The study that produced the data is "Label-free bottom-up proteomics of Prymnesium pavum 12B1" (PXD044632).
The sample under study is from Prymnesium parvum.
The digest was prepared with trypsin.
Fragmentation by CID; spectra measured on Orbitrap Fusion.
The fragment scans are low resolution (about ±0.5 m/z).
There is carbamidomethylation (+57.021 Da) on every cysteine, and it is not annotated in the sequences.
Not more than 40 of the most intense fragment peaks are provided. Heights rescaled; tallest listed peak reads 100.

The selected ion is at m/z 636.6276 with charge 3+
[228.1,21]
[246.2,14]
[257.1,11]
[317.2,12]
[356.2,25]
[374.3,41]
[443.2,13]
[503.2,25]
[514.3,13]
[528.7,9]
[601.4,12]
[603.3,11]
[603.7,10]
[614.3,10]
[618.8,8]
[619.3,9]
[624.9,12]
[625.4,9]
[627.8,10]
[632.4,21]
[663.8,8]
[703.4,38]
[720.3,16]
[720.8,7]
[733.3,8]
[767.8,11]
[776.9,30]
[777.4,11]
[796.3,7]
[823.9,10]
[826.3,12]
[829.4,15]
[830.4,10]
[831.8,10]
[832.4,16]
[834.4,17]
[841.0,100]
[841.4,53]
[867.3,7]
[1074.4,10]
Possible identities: {"GAQVSASDISSAMAEEGAAR": "very high, 99%"}
Mods: none; Formula: C75H126N24O32S; Theoretical neutral mass: 1906.8691 Da; Matched intensity: 59%; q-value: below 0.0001; Stretches of unproven order: G1-Q3, D8-I9, S10-A12
Fragment matches: {"y2-H2O": 228.1, "y2": 246.2, "b3": 257.1, "y3": 317.2, "b4": 356.2, "y4": 374.3, "b5": 443.2, "y5": 503.2, "b6": 514.3, "b7": 601.4, "b13^2": 603.3, "y6-H2O": 614.3, "y6": 632.4, "y7": 703.4, "y15^2": 733.3, "b16^2 or y16-H2O^2": 767.8, "y16^2": 776.9, "b17^2": 796.3, "y17^2": 826.3, "b9": 829.4, "b9 isotope": 830.4, "b18^2": 831.8, "y8": 834.4, "b19^2": 867.3, "b12": 1074.4}